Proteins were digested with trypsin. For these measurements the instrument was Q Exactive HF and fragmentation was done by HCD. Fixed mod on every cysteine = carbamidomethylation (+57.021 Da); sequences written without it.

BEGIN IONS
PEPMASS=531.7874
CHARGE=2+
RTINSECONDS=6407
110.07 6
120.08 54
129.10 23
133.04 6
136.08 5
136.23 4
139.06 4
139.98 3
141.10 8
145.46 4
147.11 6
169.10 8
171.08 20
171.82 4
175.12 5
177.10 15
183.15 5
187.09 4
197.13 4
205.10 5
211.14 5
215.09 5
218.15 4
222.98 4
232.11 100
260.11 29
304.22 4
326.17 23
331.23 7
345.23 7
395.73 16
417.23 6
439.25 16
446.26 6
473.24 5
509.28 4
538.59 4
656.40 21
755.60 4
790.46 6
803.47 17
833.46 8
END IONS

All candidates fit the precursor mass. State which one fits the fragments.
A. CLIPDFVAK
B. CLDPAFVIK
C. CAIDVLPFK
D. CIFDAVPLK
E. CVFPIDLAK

The answer is CVFPIDLAK, option E.

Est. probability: 99%
Fragment annotation: 147.11 y(1), 218.15 y(2), 331.23 y(3), 446.26 y(4), 656.40 y(6), 803.47 y(7), 260.11 b(2), 129.10 y(1)-18, 133.04 a(1), 232.11 a(2), 183.15 int(PI-28), 211.14 int(PI), 326.17 int(PID), 439.25 int(PIDL), 473.24 int(FPID), 120.08 Imm-F